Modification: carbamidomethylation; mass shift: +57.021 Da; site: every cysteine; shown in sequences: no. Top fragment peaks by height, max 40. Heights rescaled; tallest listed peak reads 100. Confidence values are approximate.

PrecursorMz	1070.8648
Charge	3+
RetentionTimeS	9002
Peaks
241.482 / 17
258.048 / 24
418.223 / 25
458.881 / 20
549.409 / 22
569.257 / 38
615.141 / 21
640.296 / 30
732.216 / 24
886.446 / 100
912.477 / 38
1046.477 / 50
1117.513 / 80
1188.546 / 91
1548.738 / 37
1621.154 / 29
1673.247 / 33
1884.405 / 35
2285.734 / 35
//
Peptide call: QLISGNLDAPEGGLDAIMQVAACPEEIGWR (confidence 0.60) / none of these (confidence 0.40)
Precursor neutral mass: 3209.573 Da
Explained peaks:
- y3+ +GWR, 418.223
- y7+, 886.446
- y8+ +C, 1046.477
- y9+ +A, 1117.513
- y10+ +A, 1188.546
- b9+, 912.477
- int. PEGGLD, 569.257

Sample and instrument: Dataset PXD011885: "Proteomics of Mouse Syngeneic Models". Organism of origin: Mus musculus. Experimental condition: strain: EL4; tumor type: T cell lymphoma; extract: membrane-enriched fraction. Proteins were cut into peptides with trypsin. The fragmentation method was HCD, and the measurements were made on Q Exactive.